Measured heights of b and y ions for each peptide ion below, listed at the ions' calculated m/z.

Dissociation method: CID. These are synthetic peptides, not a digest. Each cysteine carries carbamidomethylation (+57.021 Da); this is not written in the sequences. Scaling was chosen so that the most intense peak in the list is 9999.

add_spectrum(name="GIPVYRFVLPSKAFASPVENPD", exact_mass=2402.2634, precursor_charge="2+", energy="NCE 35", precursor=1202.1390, peak_mz=[345.14, 474.18, 530.30, 573.25, 615.36, 631.31, 670.30, 679.40, 686.40, 736.38, 757.34, 788.46, 828.37, 833.47, 859.44, 867.49, 932.54, 937.49, 965.55, 975.44, 1019.03, 1030.07, 1045.62, 1046.48, 1068.56, 1087.09, 1117.09, 1135.62, 1142.67, 1173.63, 1174.57, 1229.70, 1261.61, 1357.80, 1358.66, 1428.84, 1471.74, 1570.81, 1575.90, 1646.94, 1717.88, 1733.97, 1831.03, 1873.98, 1930.09], i=[16, 150, 21, 56, 54, 83, 1420, 135, 502, 36, 731, 124, 128, 432, 99, 252, 2763, 145, 314, 420, 880, 1854, 9999, 6298, 42, 7655, 3488, 880, 409, 46, 402, 391, 177, 1636, 5810, 1258, 1219, 139, 831, 1858, 604, 1285, 40, 80, 89], annotation=["y3", "y4", "b5", "y5", "b11 2+", "y12 2+", "y6", "b12 2+", "b6", "y14 2+", "y7", "b14 2+", "y8", "b7", "y16 2+", "b16 2+", "b8", "y17 2+", "b18 2+", "y9", "y18 2+", "b19 2+", "b9", "y10", "y19 2+", "b20 2+", "y20 2+", "b21 2+", "b10", "y21 2+", "y11", "b11", "y12", "b12", "y13", "b13", "y14", "y15", "b14", "b15", "y16", "b16", "b17", "y17", "b18"])

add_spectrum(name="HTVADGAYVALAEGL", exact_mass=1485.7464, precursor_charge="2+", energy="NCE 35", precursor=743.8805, peak_mz=[239.11, 318.17, 338.18, 389.20, 408.19, 409.22, 457.72, 493.24, 502.29, 524.25, 549.78, 573.32, 581.27, 585.30, 649.82, 652.30, 672.39, 678.33, 815.37, 835.46, 906.49, 914.44, 963.51, 985.47, 1078.54, 1098.56, 1149.58, 1169.59, 1298.64, 1355.66], i=[84, 1053, 100, 2610, 61, 256, 362, 2190, 1859, 376, 5434, 3823, 144, 6943, 9965, 1640, 1822, 9999, 2154, 1376, 59, 6747, 287, 5073, 327, 8695, 266, 4519, 409, 135], annotation=["b2", "y3", "b3", "y4", "b8 2+", "b4", "b9 2+", "b10 2+", "y5", "b5", "b11 2+", "y6", "b6", "b12 2+", "b13 2+", "b7", "y7", "b14 2+", "b8", "y8", "y9", "b9", "y10", "b10", "y11", "b11", "y12", "b12", "b13", "b14"])

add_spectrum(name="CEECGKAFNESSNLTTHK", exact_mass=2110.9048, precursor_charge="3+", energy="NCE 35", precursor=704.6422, peak_mz=[284.17, 290.08, 300.18, 357.20, 382.64, 385.22, 400.72, 418.16, 419.12, 444.23, 486.27, 508.75, 548.71, 565.78, 579.15, 599.35, 613.23, 636.18, 639.31, 656.75, 674.83, 700.27, 713.39, 738.88, 757.29, 764.27, 767.39, 800.43, 813.83, 835.31, 847.40, 864.35, 887.46, 911.92, 914.88, 976.44, 982.38, 983.41, 1016.50, 1096.42, 1130.54, 1225.46, 1277.61, 1312.49, 1348.65, 1399.53, 1513.57, 1626.65, 1828.75], i=[689, 1712, 181, 325, 98, 868, 764, 399, 2025, 1119, 2005, 490, 2683, 1531, 1286, 1902, 1241, 612, 1632, 1435, 1467, 31, 1244, 858, 667, 692, 3274, 3296, 1197, 848, 6191, 528, 4707, 9999, 323, 981, 1081, 1731, 1404, 897, 1388, 519, 317, 321, 224, 48, 42, 45, 20], annotation=["y2", "b2", "y5 2+", "y6 2+", "b6 2+", "y3", "y7 2+", "b7 2+", "b3", "y8 2+", "y4", "y9 2+", "b9 2+", "y10 2+", "b4", "y5", "b10 2+", "b5", "y11 2+", "b11 2+", "y12 2+", "b12 2+", "y6", "y13 2+", "b13 2+", "b6", "y14 2+", "y7", "b14 2+", "b7", "y15 2+", "b15 2+", "y8", "y16 2+", "b16 2+", "y17 2+", "b8", "b17 2+", "y9", "b9", "y10", "b10", "y11", "b11", "y12", "b12", "b13", "b14", "b16"])